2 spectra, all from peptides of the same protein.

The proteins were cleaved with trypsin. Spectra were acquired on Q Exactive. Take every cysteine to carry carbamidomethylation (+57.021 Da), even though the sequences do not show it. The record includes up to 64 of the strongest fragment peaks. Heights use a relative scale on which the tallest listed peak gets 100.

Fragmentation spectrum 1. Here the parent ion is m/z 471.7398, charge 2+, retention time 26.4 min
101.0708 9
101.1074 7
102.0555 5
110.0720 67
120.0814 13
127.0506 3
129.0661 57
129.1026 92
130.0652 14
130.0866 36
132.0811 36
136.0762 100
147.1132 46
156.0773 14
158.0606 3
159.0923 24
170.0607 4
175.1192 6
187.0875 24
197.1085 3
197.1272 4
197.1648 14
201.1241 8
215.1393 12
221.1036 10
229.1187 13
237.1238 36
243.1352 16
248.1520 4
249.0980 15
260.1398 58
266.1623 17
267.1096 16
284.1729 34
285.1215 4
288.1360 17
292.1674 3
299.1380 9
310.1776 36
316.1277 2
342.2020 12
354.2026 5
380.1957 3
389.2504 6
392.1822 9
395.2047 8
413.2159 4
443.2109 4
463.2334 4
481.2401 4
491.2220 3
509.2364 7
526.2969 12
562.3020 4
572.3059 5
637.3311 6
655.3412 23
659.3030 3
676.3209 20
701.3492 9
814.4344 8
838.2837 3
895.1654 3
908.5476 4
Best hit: TWEIEHK
ID confidence: confident, 99%
Next best: n/a
Annotation: 147.11 y1, 284.17 y2, 413.22 y3, 526.30 y4, 655.34 y5, 288.14 b2, 659.30 b5, 129.10 y1-H2O, 130.09 y1-NH3, 266.16 y2-H2O, 395.20 y3-H2O, 637.33 y5-H2O, 260.14 a2, 463.23 parent-NH3++, 380.20 internal-IEH, 509.24 internal-EIEH, 101.11 immonium K, 102.06 immonium E, 110.07 immonium H, 159.09 immonium W

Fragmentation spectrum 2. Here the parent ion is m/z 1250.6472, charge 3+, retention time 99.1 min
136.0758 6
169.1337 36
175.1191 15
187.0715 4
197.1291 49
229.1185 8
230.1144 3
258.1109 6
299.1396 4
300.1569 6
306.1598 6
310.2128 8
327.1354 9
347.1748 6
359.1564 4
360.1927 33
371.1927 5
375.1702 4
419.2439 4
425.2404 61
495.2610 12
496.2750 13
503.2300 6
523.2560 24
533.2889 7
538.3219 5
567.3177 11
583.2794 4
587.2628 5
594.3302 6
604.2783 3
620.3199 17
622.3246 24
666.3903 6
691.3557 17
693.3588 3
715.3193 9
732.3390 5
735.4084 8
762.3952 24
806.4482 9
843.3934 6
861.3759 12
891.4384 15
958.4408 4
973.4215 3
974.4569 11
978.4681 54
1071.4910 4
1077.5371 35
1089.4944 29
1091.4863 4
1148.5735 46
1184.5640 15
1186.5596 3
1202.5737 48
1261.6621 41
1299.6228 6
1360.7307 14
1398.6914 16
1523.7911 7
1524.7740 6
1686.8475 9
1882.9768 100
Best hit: MSGVQTQEIDLPVLDAAVPVYYVIAVSEAASNLMR
ID confidence: confident, 99%
Next best: n/a
Annotation: 175.12 y1, 306.16 y2, 419.24 y3, 533.29 y4, 620.32 y5, 691.36 y6, 762.40 y7, 891.44 y8, 978.47 y9, 1077.54 y10, 1148.57 y11, 1261.66 y12, 1360.73 y13, 1523.79 y14, 1686.85 y15, 1882.98 y17, 375.17 b4, 503.23 b5, 604.28 b6, 732.34 b7, 861.38 b8, 974.46 b9, 1089.49 b10, 1202.57 b11, 1299.62 b12, 1398.69 b13, 622.32 y12-H2O++, 715.32 b7-NH3, 1071.49 b10-H2O, 1184.56 b11-H2O, 347.17 a4, 169.13 internal-PV-CO, 187.07 internal-DA, 197.13 internal-PV, 229.12 internal-ID, 230.11 internal-QT, 258.11 internal-QE, 299.14 internal-YY-CO, 300.16 internal-LDA, 310.21 internal-LPV, 327.14 internal-YY, 359.16 internal-TQE, 360.19 internal-PVY, 371.19 internal-QEI, 425.24 internal-DLPV, 496.28 internal-PVLDA, 523.26 internal-PVYY, 567.32 internal-PVLDAA, 735.41 internal-PVYYVI, 136.08 immonium Y

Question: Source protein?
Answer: Glutamyl-tRNA(Gln) amidotransferase subunit A (gatA, A0A0B7GXQ5, Treponema phagedenis).

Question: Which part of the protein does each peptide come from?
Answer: MSGVQTQEIDLPVLDAAVPVYYVIAVSEAASNLMR (296-330), TWEIEHK (479-485).

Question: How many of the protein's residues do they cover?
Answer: 9% (42 of 485 residues).